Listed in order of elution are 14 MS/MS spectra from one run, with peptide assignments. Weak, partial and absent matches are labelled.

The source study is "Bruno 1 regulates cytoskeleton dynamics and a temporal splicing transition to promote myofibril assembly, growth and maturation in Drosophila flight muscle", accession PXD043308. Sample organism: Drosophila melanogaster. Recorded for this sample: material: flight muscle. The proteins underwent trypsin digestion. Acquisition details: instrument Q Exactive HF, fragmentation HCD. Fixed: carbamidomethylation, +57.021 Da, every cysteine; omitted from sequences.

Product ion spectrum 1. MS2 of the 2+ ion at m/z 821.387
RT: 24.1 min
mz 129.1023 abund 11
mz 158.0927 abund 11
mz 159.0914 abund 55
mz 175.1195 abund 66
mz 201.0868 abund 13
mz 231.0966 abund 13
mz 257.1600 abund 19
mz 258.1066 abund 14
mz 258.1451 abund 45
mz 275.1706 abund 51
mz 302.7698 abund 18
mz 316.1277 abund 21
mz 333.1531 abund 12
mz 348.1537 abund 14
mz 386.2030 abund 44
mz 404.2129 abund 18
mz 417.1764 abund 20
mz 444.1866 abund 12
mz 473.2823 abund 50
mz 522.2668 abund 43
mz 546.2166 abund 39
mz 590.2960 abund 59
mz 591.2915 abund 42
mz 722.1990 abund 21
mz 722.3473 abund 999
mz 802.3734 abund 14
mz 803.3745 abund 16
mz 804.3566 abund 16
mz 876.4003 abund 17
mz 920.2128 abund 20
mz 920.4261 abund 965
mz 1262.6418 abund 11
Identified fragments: -
Possible identities: no peptide assigned

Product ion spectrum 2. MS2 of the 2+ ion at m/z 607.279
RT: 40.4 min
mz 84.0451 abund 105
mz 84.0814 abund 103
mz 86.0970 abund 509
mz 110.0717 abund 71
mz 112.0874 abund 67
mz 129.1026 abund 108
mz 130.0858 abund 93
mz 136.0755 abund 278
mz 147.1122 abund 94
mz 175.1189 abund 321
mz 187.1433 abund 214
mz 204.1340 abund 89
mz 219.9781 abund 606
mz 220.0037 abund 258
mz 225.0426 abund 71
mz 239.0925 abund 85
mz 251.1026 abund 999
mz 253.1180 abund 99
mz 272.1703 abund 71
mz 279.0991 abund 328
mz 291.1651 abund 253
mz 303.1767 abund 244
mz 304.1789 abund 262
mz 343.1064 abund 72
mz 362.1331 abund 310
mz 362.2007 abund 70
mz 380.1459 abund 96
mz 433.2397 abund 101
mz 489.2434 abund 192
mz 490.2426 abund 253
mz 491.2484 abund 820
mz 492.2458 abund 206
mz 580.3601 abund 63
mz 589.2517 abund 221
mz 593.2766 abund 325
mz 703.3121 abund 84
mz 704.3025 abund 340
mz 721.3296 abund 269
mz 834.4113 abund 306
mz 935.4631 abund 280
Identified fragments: -
Possible identities: no confident match

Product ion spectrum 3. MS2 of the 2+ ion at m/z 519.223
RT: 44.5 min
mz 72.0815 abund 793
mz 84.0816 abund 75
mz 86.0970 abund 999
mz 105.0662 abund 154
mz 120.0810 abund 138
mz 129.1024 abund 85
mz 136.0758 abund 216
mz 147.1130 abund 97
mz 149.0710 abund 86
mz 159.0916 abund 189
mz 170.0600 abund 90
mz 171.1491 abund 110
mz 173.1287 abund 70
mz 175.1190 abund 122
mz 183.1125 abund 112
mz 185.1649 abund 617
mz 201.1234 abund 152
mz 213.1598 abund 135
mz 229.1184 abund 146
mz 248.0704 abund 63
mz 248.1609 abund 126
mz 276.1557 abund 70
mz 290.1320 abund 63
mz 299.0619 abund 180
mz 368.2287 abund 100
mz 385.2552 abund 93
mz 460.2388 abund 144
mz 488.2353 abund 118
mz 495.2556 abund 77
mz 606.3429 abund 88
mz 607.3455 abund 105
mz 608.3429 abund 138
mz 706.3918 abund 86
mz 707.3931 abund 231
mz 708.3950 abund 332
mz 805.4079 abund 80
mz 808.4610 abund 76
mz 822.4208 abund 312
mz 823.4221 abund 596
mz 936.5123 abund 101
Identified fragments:
mz,ion
147.1130,y1+
248.1609,y2+
460.2388,y4+
129.1024,y1-H2O+
290.1320,a2+
84.0816,immonium K-NH3
159.0916,immonium W
Possible identities:
#1 WMMEPDTK - more likely than not, 70%

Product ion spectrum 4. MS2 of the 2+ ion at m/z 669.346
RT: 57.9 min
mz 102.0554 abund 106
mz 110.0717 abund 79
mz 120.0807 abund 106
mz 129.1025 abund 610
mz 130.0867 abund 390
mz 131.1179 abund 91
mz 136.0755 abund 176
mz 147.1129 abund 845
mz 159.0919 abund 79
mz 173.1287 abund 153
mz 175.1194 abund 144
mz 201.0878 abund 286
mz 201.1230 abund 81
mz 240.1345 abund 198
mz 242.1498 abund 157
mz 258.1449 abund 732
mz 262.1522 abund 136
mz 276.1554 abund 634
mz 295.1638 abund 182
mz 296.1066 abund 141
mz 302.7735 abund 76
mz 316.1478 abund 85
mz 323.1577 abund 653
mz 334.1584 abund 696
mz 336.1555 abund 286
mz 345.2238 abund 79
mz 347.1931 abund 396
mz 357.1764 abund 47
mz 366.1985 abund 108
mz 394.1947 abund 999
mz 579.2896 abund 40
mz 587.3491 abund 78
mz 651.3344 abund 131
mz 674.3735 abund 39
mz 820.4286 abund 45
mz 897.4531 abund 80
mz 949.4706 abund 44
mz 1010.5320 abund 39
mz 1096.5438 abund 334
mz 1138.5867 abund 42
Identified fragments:
mz,ion
175.1194,y1+
579.2896,y4+
820.4286,y6+
949.4706,y7+
1096.5438,y8+
242.1498,b2+
102.0554,immonium E
120.0807,immonium F
Possible identities:
#1 IQFEQLQEFR - more likely than not, 80%

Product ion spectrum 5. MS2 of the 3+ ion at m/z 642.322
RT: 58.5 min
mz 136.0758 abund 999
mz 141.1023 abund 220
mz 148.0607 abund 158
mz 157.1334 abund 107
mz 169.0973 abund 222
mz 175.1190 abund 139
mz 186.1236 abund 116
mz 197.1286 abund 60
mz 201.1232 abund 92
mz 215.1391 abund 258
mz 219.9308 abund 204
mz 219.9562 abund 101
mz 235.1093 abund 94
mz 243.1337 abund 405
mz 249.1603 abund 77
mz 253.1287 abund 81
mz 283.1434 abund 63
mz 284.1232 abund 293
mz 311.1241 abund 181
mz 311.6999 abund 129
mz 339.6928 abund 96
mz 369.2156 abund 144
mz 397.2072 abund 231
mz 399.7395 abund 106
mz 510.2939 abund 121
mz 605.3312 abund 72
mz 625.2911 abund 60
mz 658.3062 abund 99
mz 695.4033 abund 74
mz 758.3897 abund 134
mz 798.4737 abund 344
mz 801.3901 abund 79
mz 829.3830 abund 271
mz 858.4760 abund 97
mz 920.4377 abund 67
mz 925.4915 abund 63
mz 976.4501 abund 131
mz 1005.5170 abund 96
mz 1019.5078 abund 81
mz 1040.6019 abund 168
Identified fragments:
mz,ion
1005.5170,y10+
920.4377,b8+
201.1232,y2-NH3+
858.4760,y9-H2O+
136.0758,immonium Y
Possible identities:
#1 DEVKDGLYESTVGQSVAK - about even, 45%
#2 DFVNERVVERNPYMR picked at isotope +1 - less likely, 10%
Different peptides fit this precursor.

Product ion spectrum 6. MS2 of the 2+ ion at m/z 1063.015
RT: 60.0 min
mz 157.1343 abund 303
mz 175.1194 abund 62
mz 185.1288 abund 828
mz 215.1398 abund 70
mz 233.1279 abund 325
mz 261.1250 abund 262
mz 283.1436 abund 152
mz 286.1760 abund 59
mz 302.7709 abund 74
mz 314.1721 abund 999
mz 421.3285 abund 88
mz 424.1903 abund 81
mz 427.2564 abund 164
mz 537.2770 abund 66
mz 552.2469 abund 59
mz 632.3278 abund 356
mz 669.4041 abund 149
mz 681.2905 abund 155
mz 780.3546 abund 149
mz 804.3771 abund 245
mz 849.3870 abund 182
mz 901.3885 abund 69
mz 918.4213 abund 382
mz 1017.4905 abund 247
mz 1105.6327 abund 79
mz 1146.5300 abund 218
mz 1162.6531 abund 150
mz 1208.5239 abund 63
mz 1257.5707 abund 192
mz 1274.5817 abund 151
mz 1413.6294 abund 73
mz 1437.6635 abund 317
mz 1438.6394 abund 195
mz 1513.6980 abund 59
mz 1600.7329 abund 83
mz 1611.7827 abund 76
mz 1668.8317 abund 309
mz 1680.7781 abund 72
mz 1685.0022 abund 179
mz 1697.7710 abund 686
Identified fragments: -
Possible identities: none found

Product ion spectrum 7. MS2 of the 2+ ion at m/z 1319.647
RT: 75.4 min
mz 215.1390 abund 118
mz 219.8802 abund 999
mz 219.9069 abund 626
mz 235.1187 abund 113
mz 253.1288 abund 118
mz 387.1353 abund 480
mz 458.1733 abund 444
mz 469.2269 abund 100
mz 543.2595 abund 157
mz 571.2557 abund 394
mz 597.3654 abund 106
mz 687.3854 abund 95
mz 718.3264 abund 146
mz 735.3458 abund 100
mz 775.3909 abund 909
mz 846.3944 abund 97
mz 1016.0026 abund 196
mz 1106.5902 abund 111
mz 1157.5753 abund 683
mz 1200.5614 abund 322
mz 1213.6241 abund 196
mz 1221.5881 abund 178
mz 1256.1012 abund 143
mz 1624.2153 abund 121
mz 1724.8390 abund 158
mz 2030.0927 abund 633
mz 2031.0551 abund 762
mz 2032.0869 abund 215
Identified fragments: -
Possible identities: none found

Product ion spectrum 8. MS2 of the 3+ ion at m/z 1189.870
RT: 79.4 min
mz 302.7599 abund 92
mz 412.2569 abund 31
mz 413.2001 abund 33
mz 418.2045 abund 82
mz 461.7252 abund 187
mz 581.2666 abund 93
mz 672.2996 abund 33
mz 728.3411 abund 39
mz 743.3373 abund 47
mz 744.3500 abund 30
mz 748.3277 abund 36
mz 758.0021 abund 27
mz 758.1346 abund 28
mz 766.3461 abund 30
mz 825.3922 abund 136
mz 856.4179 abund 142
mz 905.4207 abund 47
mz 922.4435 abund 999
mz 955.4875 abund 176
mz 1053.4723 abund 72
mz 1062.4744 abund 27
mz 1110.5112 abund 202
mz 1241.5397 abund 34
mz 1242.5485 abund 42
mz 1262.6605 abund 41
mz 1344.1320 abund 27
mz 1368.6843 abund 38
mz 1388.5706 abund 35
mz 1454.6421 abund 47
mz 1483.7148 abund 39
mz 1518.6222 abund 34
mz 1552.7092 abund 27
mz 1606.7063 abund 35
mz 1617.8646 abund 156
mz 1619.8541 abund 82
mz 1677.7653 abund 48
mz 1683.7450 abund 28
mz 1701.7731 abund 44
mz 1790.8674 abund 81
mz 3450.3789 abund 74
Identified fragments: -
Possible identities: no peptide assigned

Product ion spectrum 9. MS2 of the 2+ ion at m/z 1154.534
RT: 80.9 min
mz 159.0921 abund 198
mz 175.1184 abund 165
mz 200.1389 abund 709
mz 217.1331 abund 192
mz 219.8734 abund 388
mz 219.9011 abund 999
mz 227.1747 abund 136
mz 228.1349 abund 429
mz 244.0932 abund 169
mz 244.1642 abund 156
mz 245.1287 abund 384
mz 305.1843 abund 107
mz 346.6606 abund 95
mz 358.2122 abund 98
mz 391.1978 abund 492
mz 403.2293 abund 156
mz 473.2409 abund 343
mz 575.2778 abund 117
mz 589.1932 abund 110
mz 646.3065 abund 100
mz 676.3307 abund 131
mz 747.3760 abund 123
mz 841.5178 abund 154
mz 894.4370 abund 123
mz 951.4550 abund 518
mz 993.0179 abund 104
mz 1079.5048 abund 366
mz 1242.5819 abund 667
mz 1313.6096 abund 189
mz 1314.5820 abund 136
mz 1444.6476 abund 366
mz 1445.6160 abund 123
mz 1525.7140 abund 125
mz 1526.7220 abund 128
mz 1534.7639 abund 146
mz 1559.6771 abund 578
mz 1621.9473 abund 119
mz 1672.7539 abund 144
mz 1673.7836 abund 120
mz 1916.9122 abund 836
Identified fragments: -
Possible identities: no reliable match

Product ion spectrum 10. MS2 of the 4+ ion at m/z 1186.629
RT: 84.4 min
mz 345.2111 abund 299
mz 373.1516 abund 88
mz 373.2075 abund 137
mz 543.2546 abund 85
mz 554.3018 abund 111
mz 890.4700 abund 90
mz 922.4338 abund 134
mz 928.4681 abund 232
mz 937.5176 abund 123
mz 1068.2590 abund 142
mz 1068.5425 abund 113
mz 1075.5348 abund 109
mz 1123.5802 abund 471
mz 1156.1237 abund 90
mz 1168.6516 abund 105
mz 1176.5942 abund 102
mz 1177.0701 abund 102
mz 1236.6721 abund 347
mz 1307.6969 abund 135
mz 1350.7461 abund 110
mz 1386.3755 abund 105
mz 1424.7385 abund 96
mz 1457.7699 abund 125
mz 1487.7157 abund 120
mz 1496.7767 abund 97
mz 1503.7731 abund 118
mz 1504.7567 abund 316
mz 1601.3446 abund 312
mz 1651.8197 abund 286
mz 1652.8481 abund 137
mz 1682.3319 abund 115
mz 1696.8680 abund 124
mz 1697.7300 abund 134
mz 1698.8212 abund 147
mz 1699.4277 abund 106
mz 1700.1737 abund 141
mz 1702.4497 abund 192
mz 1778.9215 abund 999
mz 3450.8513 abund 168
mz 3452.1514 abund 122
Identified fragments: -
Possible identities: no peptide assigned

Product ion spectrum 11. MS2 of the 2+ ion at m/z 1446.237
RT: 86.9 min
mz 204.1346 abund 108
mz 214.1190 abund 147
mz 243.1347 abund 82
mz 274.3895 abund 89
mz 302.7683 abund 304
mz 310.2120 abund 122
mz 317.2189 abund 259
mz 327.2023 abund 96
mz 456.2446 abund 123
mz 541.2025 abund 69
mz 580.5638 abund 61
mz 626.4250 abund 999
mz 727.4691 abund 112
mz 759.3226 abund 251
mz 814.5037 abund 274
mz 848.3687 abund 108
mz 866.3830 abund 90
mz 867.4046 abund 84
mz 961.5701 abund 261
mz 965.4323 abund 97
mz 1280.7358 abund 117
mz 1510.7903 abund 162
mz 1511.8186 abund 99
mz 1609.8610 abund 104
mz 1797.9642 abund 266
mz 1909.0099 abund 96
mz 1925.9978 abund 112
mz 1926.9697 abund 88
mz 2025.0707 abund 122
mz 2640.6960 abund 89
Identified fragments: -
Possible identities: none found

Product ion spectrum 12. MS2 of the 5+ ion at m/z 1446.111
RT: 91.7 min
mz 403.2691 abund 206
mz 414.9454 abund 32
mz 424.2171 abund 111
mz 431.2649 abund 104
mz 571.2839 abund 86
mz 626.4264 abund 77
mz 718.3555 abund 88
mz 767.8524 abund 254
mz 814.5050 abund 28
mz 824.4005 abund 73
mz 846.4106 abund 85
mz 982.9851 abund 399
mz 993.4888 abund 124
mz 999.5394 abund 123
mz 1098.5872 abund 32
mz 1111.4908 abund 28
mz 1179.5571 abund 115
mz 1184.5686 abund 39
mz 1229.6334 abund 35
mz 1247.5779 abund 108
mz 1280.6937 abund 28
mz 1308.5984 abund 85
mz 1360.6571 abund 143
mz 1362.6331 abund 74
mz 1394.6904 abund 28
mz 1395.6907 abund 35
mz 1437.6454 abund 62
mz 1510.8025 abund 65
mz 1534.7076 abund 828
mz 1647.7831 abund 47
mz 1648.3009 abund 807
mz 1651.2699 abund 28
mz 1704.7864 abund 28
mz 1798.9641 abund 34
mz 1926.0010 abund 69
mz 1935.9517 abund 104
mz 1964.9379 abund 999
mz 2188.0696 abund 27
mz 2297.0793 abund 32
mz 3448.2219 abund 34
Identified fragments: -
Possible identities: unassigned

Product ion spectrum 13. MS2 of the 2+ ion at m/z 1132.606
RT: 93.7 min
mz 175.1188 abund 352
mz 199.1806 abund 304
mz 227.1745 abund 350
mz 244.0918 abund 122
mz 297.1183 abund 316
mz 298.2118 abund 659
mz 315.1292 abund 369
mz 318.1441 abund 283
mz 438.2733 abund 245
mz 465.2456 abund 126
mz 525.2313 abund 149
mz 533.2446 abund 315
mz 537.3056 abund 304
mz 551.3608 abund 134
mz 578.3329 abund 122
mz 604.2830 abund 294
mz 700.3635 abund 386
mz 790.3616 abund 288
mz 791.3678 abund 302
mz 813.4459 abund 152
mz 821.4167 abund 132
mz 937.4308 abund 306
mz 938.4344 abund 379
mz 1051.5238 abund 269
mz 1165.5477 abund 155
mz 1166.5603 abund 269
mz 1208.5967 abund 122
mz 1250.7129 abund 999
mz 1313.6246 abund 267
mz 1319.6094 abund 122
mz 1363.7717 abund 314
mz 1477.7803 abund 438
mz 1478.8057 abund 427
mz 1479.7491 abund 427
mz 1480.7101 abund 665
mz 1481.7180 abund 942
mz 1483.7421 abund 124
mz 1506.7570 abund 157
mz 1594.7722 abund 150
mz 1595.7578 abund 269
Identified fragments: -
Possible identities: unidentified

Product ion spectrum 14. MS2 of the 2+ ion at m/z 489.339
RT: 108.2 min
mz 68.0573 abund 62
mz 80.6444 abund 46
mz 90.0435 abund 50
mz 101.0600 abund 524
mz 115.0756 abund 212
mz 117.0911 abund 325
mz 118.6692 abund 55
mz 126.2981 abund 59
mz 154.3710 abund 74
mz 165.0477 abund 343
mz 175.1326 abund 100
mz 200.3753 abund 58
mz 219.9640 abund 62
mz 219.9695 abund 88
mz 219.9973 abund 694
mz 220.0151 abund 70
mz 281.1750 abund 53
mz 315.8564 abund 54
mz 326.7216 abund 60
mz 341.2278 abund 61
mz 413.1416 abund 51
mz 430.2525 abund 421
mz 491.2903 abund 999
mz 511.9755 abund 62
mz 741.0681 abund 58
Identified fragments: -
Possible identities: unknown